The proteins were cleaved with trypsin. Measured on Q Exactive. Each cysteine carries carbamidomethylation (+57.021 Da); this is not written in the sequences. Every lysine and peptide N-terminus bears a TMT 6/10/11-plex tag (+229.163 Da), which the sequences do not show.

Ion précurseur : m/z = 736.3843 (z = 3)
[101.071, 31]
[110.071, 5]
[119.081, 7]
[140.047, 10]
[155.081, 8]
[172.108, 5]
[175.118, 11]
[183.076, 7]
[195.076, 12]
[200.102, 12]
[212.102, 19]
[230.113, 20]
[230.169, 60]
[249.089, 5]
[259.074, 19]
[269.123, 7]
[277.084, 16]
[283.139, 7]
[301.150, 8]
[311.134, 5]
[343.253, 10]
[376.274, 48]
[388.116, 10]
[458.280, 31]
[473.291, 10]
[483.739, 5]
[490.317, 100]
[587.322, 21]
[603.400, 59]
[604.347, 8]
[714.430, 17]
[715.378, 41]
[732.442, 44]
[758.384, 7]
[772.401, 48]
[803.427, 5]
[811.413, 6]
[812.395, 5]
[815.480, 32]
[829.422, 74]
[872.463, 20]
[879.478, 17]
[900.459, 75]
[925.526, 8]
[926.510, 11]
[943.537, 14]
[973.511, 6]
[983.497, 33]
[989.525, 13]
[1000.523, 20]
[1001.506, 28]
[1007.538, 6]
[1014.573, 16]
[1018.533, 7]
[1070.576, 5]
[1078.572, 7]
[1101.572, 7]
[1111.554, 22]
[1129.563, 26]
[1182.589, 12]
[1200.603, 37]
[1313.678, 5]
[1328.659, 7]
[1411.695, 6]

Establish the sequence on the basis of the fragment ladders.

The 3+ precursor at m/z 736.3843 corresponds to a neutral mass of 2206.131 Da.

y series | from C-terminus | start H2O + H+ (19.018):
y1 376.274: +357.256 = K(+229.16)
y2 490.317: +114.043 = N
y3 603.400: +113.083 = L/I
y4 732.442: +129.042 = E
y5 879.478: +147.036 = M(+15.99)
y6 1007.538: +128.060 = Q
y7 1078.572: +71.034 = A
The whole peptide (MH+) lies 1128.57 above the last y ion, matching unidentified residues

b series (read from the N-terminus; start 1.007, a proton):
b1 343.253: +342.246 = L/I with the terminal +229.16
b2 458.280: +115.027 = D
b3 587.322: +129.042 = E
b4 715.378: +128.056 = Q
b5 772.401: +57.023 = G
b6 829.422: +57.021 = G
b7 900.459: +71.037 = A
b8 1001.506: +101.047 = T
b9 1129.563: +128.057 = Q
b10 1200.603: +71.040 = A
b11 1328.659: +128.056 = Q

This spectrum was matched to LDEQGGATQAQM(+15.99)ELNK, which has a computed mass of 2206.131 Da. Note that the steps do not separate L from I.

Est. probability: 0.99
Peak identities:
| m/z | ion |
|---|---|
| 101.071 | Q immonium |
| 172.108 | int. QA-CO |
| 200.102 | int. QA |
| 212.102 | int. TQ-H2O |
| 230.113 | int. TQ |
| 230.169 | intact tag |
| 249.089 | int. M(+15.99)E-CO |
| 259.074 | int. M(+15.99)E-H2O |
| 277.084 | int. M(+15.99)E |
| 283.139 | int. ATQ-H2O |
| 301.150 | int. ATQ |
| 343.253 | b1 |
| 376.274 | y1 |
| 458.280 | b2 |
| 473.291 | y2-NH3 |
| 490.317 | y2 |
| 587.322 | b3 |
| 603.400 | y3 |
| 714.430 | y4-H2O |
| 715.378 | b4 |
| 732.442 | y4 |
| 772.401 | b5 |
| 811.413 | b6-H2O |
| 812.395 | b6-NH3 |
| 815.480 | y5-CH4SO |
| 829.422 | b6 |
| 872.463 | a7 |
| 879.478 | y5 |
| 900.459 | b7 |
| 943.537 | y6-CH4SO |
| 973.511 | a8 |
| 983.497 | b8-H2O |
| 989.525 | y6-H2O |
| 1001.506 | b8 |
| 1007.538 | y6 |
| 1014.573 | y7-CH4SO |
| 1078.572 | y7 |
| 1101.572 | a9 |
| 1111.554 | b9-H2O |
| 1129.563 | b9 |
| 1182.589 | b10-H2O |
| 1200.603 | b10 |
| 1328.659 | b11 |
| 1411.695 | b12-CH4SO |